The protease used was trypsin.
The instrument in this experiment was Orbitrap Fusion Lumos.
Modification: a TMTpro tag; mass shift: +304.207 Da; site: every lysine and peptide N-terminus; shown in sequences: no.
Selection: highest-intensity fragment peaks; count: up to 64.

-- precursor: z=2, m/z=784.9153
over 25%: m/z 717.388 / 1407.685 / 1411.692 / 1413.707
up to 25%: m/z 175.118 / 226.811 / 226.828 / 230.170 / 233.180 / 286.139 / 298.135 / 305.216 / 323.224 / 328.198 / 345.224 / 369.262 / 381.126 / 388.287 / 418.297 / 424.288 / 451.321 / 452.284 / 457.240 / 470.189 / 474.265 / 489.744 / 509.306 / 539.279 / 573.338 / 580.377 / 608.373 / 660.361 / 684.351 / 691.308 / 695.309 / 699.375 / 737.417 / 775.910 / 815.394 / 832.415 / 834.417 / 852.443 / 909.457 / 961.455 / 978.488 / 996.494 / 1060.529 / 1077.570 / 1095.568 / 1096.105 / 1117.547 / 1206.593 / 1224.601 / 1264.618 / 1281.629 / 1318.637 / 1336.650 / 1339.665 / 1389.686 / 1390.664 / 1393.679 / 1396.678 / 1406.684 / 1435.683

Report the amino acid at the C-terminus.
Arginine [R].

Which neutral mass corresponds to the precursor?
1567.816 Da; that is (m/z − 1.00728) times 2.

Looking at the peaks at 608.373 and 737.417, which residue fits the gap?
A difference of 129.044 is observed; it matches glutamate (E), residue mass 129.043.

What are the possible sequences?
FGVEDGSVEGLR (prob. 99%)

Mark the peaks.
y1 at 175.118 | int. GVE at 286.139 | cleaved tag at 305.216 | y3-NH3 at 328.198 | y3 at 345.224 | a1 at 424.288 | b1 at 452.284 | y4-NH3 at 457.240 | y4 at 474.265 | b2 at 509.306 | y5 at 573.338 | a3 at 580.377 | b3 at 608.373 | y6 at 660.361 | y7-H2O at 699.375 | y7 at 717.388 | b4 at 737.417 | precursor-H2O++ at 775.910 | y8-NH3 at 815.394 | y8 at 832.415 | b5-H2O at 834.417 | b5 at 852.443 | b6 at 909.457 | y9 at 961.455 | b7-H2O at 978.488 | b7 at 996.494 | y10 at 1060.529 | b8-H2O at 1077.570 | b8 at 1095.568 | y11 at 1117.547 | b9-H2O at 1206.593 | b9 at 1224.601 | b10 at 1281.629

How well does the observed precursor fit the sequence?
Since the calculated m/z is 784.9156, the error works out to -0.4 ppm.

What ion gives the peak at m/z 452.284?
For m/z 452.284, the assignment is b1: the first residue (F), charge 1+.